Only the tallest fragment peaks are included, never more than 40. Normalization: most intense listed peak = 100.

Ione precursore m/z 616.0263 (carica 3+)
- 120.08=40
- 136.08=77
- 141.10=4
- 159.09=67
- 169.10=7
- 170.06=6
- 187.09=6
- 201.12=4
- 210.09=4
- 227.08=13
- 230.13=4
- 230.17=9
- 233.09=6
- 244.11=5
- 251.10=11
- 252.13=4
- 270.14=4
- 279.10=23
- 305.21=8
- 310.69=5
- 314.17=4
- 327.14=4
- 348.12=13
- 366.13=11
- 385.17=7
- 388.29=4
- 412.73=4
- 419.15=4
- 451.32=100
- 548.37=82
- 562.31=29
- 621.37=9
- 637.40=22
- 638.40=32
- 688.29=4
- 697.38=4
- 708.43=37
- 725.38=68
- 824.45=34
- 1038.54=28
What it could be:
1. [TMTpro]-GAEYVVDFLPK[TMTpro] [high]
Modifications: a TMTpro tag on the N-terminus and a TMTpro tag on K11
Elemental formula: C75[13C]14H138N14[15N]4O23
Error: +2.0 ppm
Share of listed intensity explained: 59%
Cleavages seen: 6 of 10
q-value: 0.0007
Measured neutral mass: 1845.057 Da
Residues the ladder does not order: G1-E3, V6-D7, F8-L9
Matched peaks:
- 120.08=40 [imm(F)]
- 136.08=77 [imm(Y)]
- 141.10=4 [none]
- 159.09=67 [none]
- 169.10=7 [none]
- 170.06=6 [none]
- 187.09=6 [none]
- 201.12=4 [none]
- 210.09=4 [none]
- 227.08=13 [none]
- 230.13=4 [none]
- 230.17=9 [none]
- 233.09=6 [none]
- 244.11=5 [none]
- 251.10=11 [none]
- 252.13=4 [none]
- 270.14=4 [none]
- 279.10=23 [none]
- 305.21=8 [tag ion]
- 310.69=5 [none]
- 314.17=4 [VVD internal]
- 327.14=4 [none]
- 348.12=13 [none]
- 366.13=11 [none]
- 385.17=7 [none]
- 388.29=4 [none]
- 412.73=4 [none]
- 419.15=4 [none]
- 451.32=100 [y1]
- 548.37=82 [y2]
- 562.31=29 [b3]
- 621.37=9 [none]
- 637.40=22 [none]
- 638.40=32 [none]
- 688.29=4 [none]
- 697.38=4 [a4]
- 708.43=37 [none]
- 725.38=68 [b4]
- 824.45=34 [b5]
- 1038.54=28 [b7]

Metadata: Proteins were cut into peptides with trypsin. The mass spectrometer was Orbitrap Exploris 480. The software merged each recognised isotope cluster into one peak at charge 1.